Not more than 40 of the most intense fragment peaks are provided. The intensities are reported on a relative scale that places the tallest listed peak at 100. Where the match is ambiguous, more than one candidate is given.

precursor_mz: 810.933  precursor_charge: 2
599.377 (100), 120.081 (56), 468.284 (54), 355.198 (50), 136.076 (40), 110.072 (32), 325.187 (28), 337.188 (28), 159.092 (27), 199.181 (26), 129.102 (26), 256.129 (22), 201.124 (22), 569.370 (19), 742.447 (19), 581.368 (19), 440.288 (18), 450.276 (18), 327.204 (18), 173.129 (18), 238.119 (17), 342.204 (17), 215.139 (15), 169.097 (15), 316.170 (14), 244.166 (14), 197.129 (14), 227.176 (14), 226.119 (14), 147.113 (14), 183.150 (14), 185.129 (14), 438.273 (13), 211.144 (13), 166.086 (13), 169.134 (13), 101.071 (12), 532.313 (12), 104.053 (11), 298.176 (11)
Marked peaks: imm Q = 101.071; y1-H2O = 129.102; imm Y = 136.076; y1 = 147.113; imm W = 159.092; a2 = 199.181; b2 = 227.176; b3 = 342.204; y5 = 532.313; y7 = 742.447
ID: LLDWTYSPIIQSGK
Chance of being right: 55%
Measured neutral mass: 1619.851 Da

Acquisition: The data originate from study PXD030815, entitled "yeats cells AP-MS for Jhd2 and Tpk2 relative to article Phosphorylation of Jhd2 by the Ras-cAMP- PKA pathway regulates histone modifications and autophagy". Origin (species): Saccharomyces cerevisiae. Conditions of this sample: material: affinity-purified protein complexes from cell lysate; medium: YPD rich medium; time: grown to OD600 1.0; extract: anti-FLAG or IgG bead affinity purification, on-bead trypsin digest. Protease: trypsin. Which instrument and fragmentation? Q Exactive HF and HCD.